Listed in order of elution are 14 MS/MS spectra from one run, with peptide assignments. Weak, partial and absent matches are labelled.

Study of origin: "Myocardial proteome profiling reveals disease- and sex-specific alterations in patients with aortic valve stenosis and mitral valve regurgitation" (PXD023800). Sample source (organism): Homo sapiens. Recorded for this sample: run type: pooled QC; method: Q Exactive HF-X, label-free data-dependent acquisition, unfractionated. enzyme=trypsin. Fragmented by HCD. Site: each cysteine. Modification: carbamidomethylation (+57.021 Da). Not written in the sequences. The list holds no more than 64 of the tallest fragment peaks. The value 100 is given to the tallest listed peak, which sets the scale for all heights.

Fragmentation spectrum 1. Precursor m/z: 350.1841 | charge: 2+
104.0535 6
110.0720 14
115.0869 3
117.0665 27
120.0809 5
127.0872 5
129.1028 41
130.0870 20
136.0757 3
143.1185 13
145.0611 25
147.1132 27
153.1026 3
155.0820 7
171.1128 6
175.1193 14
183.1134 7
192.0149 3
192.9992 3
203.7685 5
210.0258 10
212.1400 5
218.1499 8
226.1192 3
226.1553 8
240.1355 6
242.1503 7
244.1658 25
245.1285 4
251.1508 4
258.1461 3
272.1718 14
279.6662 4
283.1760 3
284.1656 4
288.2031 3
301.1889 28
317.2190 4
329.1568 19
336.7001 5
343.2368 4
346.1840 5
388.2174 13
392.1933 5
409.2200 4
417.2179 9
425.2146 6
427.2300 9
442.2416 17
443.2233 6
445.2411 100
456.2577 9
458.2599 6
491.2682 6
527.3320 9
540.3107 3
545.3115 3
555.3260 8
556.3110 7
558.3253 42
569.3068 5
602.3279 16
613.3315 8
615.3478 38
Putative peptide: unassigned

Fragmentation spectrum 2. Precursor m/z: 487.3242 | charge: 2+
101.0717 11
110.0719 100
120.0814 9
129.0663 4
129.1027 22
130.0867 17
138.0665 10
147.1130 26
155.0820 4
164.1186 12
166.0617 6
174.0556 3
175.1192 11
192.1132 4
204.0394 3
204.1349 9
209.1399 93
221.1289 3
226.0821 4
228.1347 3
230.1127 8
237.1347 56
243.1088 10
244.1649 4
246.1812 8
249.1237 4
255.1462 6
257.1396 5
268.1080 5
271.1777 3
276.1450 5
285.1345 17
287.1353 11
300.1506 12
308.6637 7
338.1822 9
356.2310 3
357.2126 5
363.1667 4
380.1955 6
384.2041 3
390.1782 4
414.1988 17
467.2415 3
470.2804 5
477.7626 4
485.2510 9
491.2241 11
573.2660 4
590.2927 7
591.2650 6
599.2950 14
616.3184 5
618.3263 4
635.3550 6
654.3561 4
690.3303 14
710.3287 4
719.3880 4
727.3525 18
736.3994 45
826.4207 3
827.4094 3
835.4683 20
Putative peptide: no confident match
A peptide near this m/z would explain some peaks: HVTFNQVK/2 at m/z 486.77, with y1 147.1130, b2 237.1347, y2 246.1812, b3 338.1822, b4 485.2510, b5 599.2950, y5 635.3550, b6 727.3525, y6 736.3994, b7 826.4207, y7 835.4683

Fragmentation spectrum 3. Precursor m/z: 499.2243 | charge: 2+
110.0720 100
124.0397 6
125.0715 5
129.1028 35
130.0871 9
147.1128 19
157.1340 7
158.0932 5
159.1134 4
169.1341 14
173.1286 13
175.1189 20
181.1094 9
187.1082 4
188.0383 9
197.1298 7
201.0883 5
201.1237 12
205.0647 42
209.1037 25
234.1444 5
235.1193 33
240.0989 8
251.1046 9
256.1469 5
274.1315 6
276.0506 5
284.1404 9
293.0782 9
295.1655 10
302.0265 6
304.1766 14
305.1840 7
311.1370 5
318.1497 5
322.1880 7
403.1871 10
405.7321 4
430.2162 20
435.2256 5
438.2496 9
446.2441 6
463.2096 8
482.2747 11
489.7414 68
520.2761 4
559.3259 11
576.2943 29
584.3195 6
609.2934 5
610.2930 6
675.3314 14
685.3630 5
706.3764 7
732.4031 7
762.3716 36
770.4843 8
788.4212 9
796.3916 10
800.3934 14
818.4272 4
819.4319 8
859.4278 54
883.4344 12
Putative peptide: unassigned

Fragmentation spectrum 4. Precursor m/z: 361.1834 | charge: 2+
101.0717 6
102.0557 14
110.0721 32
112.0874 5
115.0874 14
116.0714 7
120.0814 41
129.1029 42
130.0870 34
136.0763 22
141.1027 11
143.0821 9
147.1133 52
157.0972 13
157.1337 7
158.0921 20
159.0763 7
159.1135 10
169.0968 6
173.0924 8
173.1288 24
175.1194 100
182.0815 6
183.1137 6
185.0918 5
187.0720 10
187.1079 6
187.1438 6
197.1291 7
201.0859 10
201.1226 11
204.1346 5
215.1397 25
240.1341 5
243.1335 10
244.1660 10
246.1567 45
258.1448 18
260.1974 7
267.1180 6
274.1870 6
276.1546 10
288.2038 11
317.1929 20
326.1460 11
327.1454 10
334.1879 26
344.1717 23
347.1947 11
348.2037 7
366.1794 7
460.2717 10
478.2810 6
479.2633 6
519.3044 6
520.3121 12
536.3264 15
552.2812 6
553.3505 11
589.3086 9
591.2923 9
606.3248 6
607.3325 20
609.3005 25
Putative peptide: no confident match

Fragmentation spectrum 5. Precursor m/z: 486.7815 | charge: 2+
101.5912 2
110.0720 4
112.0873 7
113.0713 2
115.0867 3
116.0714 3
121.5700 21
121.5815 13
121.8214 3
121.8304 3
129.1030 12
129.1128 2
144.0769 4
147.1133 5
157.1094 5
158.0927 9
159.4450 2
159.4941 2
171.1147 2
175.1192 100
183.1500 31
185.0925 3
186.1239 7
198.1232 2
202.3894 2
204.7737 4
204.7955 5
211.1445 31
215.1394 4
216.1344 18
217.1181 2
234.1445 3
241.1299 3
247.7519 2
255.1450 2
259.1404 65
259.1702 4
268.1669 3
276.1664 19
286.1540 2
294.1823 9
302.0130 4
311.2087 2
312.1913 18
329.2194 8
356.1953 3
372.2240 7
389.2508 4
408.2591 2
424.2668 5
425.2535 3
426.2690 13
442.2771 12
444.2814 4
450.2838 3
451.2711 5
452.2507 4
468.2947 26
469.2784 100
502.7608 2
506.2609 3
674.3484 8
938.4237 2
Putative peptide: none found

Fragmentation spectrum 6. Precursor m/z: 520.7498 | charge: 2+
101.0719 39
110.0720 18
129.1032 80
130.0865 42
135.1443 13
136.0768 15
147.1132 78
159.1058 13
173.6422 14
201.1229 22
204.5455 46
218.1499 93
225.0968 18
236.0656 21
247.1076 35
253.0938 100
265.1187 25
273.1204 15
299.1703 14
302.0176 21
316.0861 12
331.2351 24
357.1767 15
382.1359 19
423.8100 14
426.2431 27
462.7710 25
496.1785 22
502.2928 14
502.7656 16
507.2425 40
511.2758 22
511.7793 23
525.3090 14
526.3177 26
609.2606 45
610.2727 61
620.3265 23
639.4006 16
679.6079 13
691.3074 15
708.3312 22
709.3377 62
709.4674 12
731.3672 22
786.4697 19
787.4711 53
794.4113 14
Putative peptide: unidentified

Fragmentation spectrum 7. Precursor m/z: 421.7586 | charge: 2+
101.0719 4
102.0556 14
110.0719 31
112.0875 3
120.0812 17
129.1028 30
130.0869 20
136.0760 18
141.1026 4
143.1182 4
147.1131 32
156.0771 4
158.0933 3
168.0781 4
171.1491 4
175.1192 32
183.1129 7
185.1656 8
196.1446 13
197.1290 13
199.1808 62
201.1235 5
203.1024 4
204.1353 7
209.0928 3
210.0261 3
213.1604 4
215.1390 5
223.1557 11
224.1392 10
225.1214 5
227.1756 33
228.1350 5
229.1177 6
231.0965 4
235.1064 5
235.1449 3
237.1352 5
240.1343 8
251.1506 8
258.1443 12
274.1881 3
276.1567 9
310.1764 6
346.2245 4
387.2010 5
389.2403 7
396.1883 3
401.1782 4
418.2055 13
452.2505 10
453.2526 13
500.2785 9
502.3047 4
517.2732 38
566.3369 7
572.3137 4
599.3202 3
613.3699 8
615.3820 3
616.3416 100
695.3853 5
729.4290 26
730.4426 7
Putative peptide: ILVVQDR [98%]
PTMs: none
Calculated mass: 841.5022 Da
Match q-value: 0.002
Explained peaks:
Imm-Q 101.0719
Imm-R-NH3 112.0875
y1-NH3 158.0933
y1 175.1192
int LV-CO 185.1656
a2 199.1808
int LV 213.1604
b2 227.1756
int VQ 228.1350
y3-NH3 401.1782
y3 418.2055
y4 517.2732
y5-NH3 599.3202
y5 616.3416
y6 729.4290

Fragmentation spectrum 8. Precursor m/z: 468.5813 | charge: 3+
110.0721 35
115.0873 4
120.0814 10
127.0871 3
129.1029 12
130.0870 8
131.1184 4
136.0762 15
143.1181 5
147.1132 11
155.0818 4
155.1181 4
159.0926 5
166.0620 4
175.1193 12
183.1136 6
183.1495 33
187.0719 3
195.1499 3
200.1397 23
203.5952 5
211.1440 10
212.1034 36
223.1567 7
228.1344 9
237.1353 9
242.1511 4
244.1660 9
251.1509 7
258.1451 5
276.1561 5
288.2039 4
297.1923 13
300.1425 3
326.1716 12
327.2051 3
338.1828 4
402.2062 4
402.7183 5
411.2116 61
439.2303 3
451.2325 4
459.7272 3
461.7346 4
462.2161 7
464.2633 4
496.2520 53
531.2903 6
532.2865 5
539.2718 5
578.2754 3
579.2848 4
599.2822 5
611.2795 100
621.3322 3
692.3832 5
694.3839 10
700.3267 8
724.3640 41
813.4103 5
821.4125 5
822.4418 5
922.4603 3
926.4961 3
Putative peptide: unassigned
A peptide near this m/z would explain some peaks: GGPLDGTYR/2 at m/z 468.23, with y1 175.1193, b3 212.1034, y2 338.1828, y3 439.2303, y4 496.2520, y5 611.2795, y6 724.3640, y7 821.4125

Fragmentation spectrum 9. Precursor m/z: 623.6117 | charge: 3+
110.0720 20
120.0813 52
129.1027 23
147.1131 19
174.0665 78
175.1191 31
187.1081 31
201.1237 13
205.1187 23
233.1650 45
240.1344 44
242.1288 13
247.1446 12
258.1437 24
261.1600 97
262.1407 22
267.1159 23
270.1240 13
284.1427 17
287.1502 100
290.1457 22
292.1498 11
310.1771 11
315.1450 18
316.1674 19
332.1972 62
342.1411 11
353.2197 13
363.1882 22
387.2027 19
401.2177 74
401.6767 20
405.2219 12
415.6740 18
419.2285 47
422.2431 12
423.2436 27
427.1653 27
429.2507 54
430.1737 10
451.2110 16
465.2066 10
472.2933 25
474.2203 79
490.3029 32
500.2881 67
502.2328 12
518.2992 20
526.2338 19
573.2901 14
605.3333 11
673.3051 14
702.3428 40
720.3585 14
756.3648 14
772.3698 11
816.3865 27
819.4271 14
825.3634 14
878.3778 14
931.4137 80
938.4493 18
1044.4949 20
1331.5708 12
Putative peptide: ISAEHPESMMSEVHER [90%]
PTMs: none
Calculated mass: 1867.8193 Da
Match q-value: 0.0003
Explained peaks:
Imm-H 110.0720
y1 175.1191
b2 201.1237
y6 756.3648
y15²⁺ 878.3778
y11 1331.5708

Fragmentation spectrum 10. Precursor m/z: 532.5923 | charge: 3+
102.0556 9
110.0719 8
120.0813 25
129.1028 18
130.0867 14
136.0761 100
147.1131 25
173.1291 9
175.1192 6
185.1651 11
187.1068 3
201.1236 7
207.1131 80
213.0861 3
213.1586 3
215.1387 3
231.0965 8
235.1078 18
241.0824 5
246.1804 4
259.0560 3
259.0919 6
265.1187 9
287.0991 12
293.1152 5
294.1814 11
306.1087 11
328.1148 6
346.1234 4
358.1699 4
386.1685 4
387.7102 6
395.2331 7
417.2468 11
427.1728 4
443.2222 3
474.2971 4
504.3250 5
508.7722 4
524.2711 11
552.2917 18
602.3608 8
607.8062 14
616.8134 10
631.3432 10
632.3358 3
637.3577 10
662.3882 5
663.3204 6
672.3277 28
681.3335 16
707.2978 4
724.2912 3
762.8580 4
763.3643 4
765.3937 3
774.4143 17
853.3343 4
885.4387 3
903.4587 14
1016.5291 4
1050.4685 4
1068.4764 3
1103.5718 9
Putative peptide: unassigned

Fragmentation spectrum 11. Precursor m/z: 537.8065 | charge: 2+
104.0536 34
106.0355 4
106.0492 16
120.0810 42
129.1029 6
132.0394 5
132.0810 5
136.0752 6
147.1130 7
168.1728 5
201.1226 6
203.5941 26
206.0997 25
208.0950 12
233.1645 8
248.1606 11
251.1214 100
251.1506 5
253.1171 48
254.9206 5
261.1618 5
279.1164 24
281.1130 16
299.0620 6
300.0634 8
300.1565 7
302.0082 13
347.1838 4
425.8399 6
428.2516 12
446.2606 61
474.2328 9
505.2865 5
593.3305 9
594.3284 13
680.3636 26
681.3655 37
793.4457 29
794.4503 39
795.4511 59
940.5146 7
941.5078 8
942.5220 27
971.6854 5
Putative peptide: unknown
A peptide near this m/z would explain some peaks: MFLSFPTTK/2 at m/z 536.28, with y1 147.1130, y2 248.1606, b2 279.1164, y4 446.2606, y5 593.3305, y6 680.3636, y7 793.4457, y8 940.5146

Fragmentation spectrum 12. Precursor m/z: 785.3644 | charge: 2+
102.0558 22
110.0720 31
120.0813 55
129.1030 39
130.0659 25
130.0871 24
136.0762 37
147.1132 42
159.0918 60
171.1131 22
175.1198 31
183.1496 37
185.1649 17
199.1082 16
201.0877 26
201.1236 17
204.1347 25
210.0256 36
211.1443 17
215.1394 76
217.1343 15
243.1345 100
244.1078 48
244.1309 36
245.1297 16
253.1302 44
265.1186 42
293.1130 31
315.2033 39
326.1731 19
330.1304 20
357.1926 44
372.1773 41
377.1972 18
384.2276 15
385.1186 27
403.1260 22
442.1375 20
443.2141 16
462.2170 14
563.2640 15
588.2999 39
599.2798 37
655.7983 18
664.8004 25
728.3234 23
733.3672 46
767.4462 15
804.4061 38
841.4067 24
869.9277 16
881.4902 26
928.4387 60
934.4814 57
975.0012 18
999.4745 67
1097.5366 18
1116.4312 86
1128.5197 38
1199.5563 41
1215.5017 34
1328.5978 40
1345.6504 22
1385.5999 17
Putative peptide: no reliable match

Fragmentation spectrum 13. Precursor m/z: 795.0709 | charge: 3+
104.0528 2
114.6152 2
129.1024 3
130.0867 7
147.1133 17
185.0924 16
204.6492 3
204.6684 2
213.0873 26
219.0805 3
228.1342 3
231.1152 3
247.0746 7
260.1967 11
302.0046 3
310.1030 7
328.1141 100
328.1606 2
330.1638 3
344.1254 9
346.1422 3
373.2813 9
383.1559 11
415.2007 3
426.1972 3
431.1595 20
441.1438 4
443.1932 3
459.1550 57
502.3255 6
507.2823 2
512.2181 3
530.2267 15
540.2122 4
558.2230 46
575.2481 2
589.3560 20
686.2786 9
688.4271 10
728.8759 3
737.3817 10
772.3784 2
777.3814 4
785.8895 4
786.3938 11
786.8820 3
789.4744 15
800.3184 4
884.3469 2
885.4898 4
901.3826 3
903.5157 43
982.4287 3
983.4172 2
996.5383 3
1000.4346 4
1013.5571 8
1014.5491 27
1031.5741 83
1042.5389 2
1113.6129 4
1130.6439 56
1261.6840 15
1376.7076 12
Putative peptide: not identified

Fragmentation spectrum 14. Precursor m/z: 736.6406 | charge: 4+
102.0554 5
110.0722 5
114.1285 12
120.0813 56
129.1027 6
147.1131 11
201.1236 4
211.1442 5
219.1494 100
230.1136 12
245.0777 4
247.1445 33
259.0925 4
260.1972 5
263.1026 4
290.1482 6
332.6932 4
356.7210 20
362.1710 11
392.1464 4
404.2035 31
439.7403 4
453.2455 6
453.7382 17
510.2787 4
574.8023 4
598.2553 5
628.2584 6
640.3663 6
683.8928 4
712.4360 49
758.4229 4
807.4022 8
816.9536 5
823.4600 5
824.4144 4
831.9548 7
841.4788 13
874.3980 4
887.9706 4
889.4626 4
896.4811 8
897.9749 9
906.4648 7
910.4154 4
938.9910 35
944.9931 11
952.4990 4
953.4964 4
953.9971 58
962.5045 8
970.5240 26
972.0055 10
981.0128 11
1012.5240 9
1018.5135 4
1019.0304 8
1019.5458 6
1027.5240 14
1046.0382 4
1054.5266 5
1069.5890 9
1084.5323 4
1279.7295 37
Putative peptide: unidentified